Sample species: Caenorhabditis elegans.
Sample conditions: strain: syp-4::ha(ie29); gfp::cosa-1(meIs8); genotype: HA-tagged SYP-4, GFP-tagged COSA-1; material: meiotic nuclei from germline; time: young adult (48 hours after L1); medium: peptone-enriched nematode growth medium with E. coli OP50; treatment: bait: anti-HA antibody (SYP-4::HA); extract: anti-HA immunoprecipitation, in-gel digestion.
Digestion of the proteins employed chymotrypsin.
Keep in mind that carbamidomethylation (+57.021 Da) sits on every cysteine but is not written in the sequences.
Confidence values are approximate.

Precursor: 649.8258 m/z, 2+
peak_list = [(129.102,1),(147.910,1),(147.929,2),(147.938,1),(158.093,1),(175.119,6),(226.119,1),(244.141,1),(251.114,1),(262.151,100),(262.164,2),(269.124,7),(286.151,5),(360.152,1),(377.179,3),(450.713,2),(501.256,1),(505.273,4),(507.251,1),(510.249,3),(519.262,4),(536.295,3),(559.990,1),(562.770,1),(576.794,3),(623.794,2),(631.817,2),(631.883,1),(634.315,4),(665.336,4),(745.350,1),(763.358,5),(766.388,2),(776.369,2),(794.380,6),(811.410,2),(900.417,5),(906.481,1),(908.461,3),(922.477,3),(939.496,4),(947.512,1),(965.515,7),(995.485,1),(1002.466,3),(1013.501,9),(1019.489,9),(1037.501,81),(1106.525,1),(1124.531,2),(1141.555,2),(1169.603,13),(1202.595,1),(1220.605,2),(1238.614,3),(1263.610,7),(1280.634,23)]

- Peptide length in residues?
  The peptide has 10 residues.

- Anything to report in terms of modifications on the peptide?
  The answer is no.

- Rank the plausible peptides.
  ERLHEEKDSR
How sure: near certain, 99%

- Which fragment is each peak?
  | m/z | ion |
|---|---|
| 158.093 | y1-NH3 |
| 175.119 | y1 |
| 244.141 | y2-H2O |
| 262.151 | y2 |
| 269.124 | b2-NH3 |
| 286.151 | b2 |
| 360.152 | y3-NH3 |
| 377.179 | y3 |
| 450.713 | y7^2+ |
| 505.273 | y4 |
| 507.251 | y8^2+ |
| 510.249 | b8-H2O^2+ |
| 536.295 | b4 |
| 562.770 | b9^2+ |
| 576.794 | y9-NH3^2+ |
| 634.315 | y5 |
| 665.336 | b5 |
| 745.350 | y6-H2O |
| 763.358 | y6 |
| 766.388 | a6 |
| 776.369 | b6-H2O |
| 794.380 | b6 |
| 900.417 | y7 |
| 922.477 | b7 |
| 995.485 | y8-H2O |
| 1013.501 | y8 |
| 1019.489 | b8-H2O |
| 1037.501 | b8 |
| 1106.525 | b9-H2O |
| 1124.531 | b9 |
| 1169.603 | y9 |

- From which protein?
  Phosphoethanolamine N-methyltransferase 2 (pmt-2, Q22993), residues 265 to 274.

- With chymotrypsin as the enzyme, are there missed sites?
  1 (after L3).

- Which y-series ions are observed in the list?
  y1, y2, y3, y4, y5, y6, y7, y8 and y9.